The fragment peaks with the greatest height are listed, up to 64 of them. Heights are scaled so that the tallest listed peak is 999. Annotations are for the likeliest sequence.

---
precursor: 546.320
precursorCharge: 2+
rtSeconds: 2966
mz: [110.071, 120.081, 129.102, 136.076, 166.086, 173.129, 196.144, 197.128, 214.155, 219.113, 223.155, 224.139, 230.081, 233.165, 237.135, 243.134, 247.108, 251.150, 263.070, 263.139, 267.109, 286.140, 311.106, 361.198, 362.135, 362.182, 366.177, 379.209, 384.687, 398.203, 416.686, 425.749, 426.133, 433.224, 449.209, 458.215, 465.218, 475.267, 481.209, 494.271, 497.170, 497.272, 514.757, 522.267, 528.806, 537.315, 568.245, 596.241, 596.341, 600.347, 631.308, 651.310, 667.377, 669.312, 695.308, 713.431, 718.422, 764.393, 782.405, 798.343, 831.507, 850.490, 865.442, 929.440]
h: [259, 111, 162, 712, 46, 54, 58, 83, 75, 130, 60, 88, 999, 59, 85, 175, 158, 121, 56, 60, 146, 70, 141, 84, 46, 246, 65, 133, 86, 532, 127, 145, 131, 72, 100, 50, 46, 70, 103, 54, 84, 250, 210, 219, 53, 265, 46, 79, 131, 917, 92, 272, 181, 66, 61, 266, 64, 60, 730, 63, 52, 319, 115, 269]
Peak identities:
- Imm-H, 110.071
- a2, 214.155
- b2-H2O, 224.139
- b3-H2O, 361.198
- b3-NH3, 362.182
- b3, 379.209
- y7^2, 425.749
- b4-NH3, 475.267
- precursor-H2O^2, 537.315
- y5, 600.347
- y6, 713.431
- y7, 850.490
Best match: QLHLPLSQR
Assignment confidence: 0.90
Matched intensity: 26%
Backbone bonds with an ion: 3 of 8
Protein: Probable ATP-dependent RNA helicase DDX60-like (DDX60L, Q5H9U9)
Position in protein: 304-312
Probably co-isolated: YM(ox)DAVVHEI [z=2] - b2 311.106, y3 398.203, b3 426.133, b4 497.170, y4 497.272, b5 596.241, y5 596.341, y6 667.377, b6 695.308, y7 782.405, y8 929.440

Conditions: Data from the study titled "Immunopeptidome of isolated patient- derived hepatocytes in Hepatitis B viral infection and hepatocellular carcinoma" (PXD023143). The sample originates from Homo sapiens. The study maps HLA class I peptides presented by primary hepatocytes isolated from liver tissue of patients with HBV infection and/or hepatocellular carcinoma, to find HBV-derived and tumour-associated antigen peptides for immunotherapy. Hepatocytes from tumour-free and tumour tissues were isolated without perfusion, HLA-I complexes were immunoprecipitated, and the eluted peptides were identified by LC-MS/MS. Recorded for this sample: extract: HLA-I bound peptides (immunoprecipitation). No digest: the peptides were measured without adding a protease. The fragmentation method was HCD, and the measurements were made on Orbitrap Fusion Lumos.